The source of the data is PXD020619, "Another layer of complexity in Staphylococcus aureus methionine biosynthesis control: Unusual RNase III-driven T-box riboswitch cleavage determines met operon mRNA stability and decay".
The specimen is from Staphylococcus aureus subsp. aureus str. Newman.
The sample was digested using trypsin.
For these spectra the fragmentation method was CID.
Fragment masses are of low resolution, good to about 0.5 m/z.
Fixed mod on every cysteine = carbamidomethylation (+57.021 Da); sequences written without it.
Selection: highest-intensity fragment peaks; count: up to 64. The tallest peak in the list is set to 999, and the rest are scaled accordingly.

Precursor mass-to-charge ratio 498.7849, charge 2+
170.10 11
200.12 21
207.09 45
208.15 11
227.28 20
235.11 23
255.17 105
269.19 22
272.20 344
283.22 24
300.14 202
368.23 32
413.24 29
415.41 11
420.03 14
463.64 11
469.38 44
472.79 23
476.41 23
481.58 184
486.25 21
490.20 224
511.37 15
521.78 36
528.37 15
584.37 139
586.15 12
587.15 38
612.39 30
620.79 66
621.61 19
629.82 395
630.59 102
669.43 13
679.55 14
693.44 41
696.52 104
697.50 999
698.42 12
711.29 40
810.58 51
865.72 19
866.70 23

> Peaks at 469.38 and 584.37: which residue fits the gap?
A gap of 114.99 fits aspartate (D), residue mass 115.03.

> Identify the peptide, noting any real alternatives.
WIIDTVNK[Label:13C(6)15N(2)] (near certain, 99%)

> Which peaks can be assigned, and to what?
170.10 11 unknown
200.12 21 unknown
207.09 45 unknown
208.15 11 unknown
227.28 20 unknown
235.11 23 unknown
255.17 105 unknown
269.19 22 y2
272.20 344 a2
283.22 24 unknown
300.14 202 b2
368.23 32 y3
413.24 29 b3
415.41 11 unknown
420.03 14 unknown
463.64 11 unknown
469.38 44 y4
472.79 23 unknown
476.41 23 unknown
481.58 184 unknown
486.25 21 unknown
490.20 224 unknown
511.37 15 unknown
521.78 36 unknown
528.37 15 b4
584.37 139 y5
586.15 12 unknown
587.15 38 unknown
612.39 30 unknown
620.79 66 unknown
621.61 19 unknown
629.82 395 unknown
630.59 102 unknown
669.43 13 unknown
679.55 14 unknown
693.44 41 unknown
696.52 104 unknown
697.50 999 y6
698.42 12 y6 M+1
711.29 40 unknown
810.58 51 y7
865.72 19 unknown
866.70 23 unknown